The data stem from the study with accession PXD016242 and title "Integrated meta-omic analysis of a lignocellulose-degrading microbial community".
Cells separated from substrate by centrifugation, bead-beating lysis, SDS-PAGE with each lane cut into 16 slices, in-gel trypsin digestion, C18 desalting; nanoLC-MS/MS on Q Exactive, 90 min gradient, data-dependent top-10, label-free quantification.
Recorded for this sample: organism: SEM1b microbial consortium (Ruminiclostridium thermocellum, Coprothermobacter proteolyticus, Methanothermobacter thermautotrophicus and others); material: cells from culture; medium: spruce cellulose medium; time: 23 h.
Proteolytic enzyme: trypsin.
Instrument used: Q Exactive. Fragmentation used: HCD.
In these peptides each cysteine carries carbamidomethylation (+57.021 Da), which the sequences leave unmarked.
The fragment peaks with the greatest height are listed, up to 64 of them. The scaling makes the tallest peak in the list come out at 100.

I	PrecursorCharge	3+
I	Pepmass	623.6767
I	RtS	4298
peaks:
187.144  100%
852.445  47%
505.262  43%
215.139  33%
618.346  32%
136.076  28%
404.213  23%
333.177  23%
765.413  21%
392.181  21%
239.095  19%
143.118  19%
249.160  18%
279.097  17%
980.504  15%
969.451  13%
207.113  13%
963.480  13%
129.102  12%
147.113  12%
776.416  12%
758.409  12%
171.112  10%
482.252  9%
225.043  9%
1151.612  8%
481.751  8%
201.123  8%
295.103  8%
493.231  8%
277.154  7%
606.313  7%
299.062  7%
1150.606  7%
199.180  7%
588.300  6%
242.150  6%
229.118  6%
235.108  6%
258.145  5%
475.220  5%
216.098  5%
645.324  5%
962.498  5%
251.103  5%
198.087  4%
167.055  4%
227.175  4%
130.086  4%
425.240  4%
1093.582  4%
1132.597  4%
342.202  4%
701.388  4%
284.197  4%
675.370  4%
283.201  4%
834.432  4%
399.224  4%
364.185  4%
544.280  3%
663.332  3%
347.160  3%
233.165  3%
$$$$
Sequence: TLYDLLGLQSFLTAGEK
Conf.: 0.90
Precursor error: +8.1 ppm
Explained intensity: 88%
Cleavages seen: 13 of 16
Protein match: GTP-dependent nucleic acid-binding protein EngD (COPRO5265_1291, B5Y9Z6)
Location: 253-269
Interpreted peaks: y1 147.113 | y3 333.177 | y4 404.213 | y5 505.262 | y6 618.346 | y7 765.413 | y8 852.445 | y9 980.504 | y10 1093.582 | y11 1150.606 | b2 215.139 | b4 493.231 | b5 606.313 | b7 776.416 | y1-H2O 129.102 | y1-NH3 130.086 | y2-H2O 258.145 | y8-H2O 834.432 | y9-H2O 962.498 | y9-NH3 963.480 | y9-H2O++ 481.751 | y11-H2O 1132.597 | b4-H2O 475.220 | b5-H2O 588.300 | b6-H2O 701.388 | b7-H2O 758.409 | a2 187.144 | internal LG-CO 143.118 | internal LG 171.112 | internal QS-H2O 198.087 | internal LL-CO 199.180 | internal DL-CO 201.123 | internal SF-CO 207.113 | internal QS 216.098 | internal LL 227.175 | internal DL 229.118 | internal SF 235.108 | internal LQ 242.150 | internal LY-CO 249.160 | internal YD-CO 251.103 | internal LY 277.154 | internal YD 279.097 | internal LLG 284.197 | internal DLL 342.202 | internal LYD 392.181 | internal DLLG 399.224 | immonium Y 136.076 | y9-H2O++ 13C 482.252 | y11 13C 1151.612